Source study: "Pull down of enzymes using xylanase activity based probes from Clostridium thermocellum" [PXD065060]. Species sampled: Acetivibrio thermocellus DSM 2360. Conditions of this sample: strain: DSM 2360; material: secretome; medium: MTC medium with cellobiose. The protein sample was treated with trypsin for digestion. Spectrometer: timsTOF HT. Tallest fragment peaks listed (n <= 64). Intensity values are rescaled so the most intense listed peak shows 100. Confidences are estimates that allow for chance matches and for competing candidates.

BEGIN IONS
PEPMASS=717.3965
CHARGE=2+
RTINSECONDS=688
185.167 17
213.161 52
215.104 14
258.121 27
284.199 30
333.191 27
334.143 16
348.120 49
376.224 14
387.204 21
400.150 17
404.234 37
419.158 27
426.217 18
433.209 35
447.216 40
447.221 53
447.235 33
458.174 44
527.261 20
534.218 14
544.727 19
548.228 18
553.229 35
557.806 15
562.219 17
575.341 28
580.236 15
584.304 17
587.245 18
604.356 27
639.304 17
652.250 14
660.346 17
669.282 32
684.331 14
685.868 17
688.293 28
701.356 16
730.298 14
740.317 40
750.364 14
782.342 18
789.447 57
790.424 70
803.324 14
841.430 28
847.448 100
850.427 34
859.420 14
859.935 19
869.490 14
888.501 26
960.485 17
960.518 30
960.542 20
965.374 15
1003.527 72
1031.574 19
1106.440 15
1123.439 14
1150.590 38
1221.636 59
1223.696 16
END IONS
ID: VLAFDVDVTVLDK (prob. 0.99)
PTMs: none
Molecular formula: C66H108N14O21
Precursor error: -2.0 ppm
Share of listed intensity explained: 31%
Cleavages seen: 7 of 12
Source protein: Periplasmic binding protein/LacI transcriptional regulator (Cthe_0393, A3DCF2)
Observed mass: 1432.778 Da
Order taken from the database: V1-L2, D7-V8, V10-K13
Labelled peaks: 575.34 -> y5, 789.45 -> y7, 888.50 -> y8, 1003.53 -> y9, 1150.59 -> y10, 1221.64 -> y11, 213.16 -> b2, 284.20 -> b3, 960.52 -> b9, 841.43 -> b8-H2O, 185.17 -> a2, 334.14 -> internal-AFD, 433.21 -> internal-AFDV, 447.22 -> internal-LAFD